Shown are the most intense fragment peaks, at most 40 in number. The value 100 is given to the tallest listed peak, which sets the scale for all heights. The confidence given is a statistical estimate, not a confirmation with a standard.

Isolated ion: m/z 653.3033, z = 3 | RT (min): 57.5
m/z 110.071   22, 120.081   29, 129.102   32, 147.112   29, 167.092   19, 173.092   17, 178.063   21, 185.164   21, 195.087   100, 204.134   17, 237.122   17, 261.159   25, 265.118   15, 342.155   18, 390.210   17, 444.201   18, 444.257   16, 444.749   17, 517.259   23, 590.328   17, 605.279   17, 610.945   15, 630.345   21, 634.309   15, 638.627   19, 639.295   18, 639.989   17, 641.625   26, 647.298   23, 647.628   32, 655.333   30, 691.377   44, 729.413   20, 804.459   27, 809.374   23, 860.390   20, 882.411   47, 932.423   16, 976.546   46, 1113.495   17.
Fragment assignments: 147.112: y1 | 204.134: y2 | 390.210: y3 | 590.328: y5 | 691.377: y6 | 804.459: y7 | 976.546: y9 | 882.411: y15^2 | 195.087: b2 | 342.155: b3 | 129.102: y1-18 | 444.257: y8-18^2 | 444.749: y8-17^2 | 167.092: a2 | 647.298: parent-18^3 | 647.628: parent-17^3 | 173.092: internal AT | 110.071: imm(H) | 120.081: imm(F)
Likeliest peptide: GHFTEEDKATITSLWGK and a calcium ion in place of two protons (+37.947 Da), position not fixed by the fragments [90%]
Measured neutral mass: 1956.888 Da

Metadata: The origin of the sample is Homo sapiens. Sample conditions: material: tracheal aspirate; clinical group: intubated premature infant with lung injury. The proteins were cleaved with trypsin. Instrument used: Q Exactive. Fragmentation used: HCD.